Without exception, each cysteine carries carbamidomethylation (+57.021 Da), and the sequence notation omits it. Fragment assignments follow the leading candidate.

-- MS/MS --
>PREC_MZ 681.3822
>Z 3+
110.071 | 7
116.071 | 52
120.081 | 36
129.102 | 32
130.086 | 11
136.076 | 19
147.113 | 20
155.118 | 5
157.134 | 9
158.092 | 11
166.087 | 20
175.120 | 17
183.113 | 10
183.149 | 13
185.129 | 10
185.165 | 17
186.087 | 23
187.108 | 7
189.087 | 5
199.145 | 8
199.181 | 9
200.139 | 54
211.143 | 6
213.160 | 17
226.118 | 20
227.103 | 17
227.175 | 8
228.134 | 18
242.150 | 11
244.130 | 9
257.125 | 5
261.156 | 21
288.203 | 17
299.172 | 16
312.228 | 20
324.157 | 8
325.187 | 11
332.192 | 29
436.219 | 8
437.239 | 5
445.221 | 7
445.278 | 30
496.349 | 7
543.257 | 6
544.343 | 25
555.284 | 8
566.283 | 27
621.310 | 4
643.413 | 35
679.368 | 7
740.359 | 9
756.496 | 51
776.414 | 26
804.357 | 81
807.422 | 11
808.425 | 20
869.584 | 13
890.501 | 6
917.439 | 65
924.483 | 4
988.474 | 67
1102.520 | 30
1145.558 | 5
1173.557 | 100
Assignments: 147.113 (y1); 261.156 (y2); 332.192 (y3); 445.278 (y4); 544.343 (y5); 643.413 (y6); 756.496 (y7); 869.584 (y8); 804.357 (b6); 917.439 (b7); 988.474 (b8); 1102.520 (b9); 1173.557 (b10); 129.102 (y1-H2O); 130.086 (y1-NH3); 244.130 (y2-NH3); 740.359 (b6-CH4SO); 924.483 (b8-CH4SO); 1145.558 (a10); 157.134 (int LA-CO); 158.092 (int AN-CO); 185.129 (int LA); 185.165 (int LV-CO); 186.087 (int AN); 199.145 (int VV); 199.181 (int IL-CO); 213.160 (int LV); 227.175 (int IL); 257.125 (int ANA); 299.172 (int LAN); 312.228 (int LVV)
Leading candidate: M[Oxidation]LREEELANAILVVLANK - 99%
Formula: C89H156N24O28S
Calculated mass: 2041.1242 Da
Precursor error: +0.3 ppm
Protein match: ADP-ribosylation factor-like protein 1 (LOC118263374, A0A9R0CW47)
Species: Spodoptera frugiperda
Neutral mass: 2041.125 Da
Cleavage: one end was not made by the enzyme
Residues whose order the peaks leave open: M1-E6

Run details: Species listed for the study: Spodoptera frugiperda and Trichoplusia ni. Recorded for this sample: strain: Sf21; material: cells; extract: tryptic peptides, high pH reversed-phase prefractionated; method: MaxQuant Andromeda peak list, HCD FTMS. The proteins underwent trypsin digestion. Peaks come from MaxQuant's processed lists, in which most multiply charged fragments are given as 1+.